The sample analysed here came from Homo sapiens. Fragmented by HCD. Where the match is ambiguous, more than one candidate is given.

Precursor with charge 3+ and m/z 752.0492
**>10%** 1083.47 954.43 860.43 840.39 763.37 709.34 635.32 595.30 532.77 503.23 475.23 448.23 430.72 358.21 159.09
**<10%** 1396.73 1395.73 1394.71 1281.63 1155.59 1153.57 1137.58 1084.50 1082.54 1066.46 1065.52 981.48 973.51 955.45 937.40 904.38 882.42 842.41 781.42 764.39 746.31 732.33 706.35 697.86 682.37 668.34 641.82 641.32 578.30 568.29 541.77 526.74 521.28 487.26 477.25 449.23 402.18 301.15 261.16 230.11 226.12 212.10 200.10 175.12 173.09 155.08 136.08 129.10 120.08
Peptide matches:
- (ac)-QLSHTLC(cam)VTAQLPGAGGYPGGK	0.99
PTMs: acetylation on the N-terminus and carbamidomethylation on C7 | Molecular formula: C98H156N28O31S | Theoretical neutral mass: 2253.1212 Da | Intensity explained: 66% | Source protein: Meiotic recombination protein DMC1/LIM15 homolog (DMC1, Q14565) | Protein's organism: Homo sapiens | Residues whose order the peaks leave open: Q1-C7, G20-K22
Ion assignments: y10 at 860.43 | y10^2 at 430.72 | y4 at 358.21 | y9 at 763.37 | y7 at 635.32 | b9-H2O^2 at 532.77 | int(PGAGGY) at 503.23 | y1-H2O at 129.10 | b11 at 1281.63 | y8 at 706.35 | int(AQ) at 200.10 | imm Y at 136.08 | int(PG) at 155.08 | b10-H2O^2 at 568.29 | y11^2 at 487.26 | b10 at 1153.57 | y11 at 973.51 | int(PGG) at 212.10 | b9^2 at 541.77 | int(PGA) at 226.12 | y5 at 521.28 | b8 at 981.48 | y3 at 261.16 | b11^2+i at 641.82 | int(TAQ) at 301.15 | int(TA) at 173.09 | y6 at 578.30 | b9 at 1082.54 | b12^2 at 697.86 | b12 at 1394.71 | b7 at 882.42 | b11^2 at 641.32 | y13-NH3 at 1155.59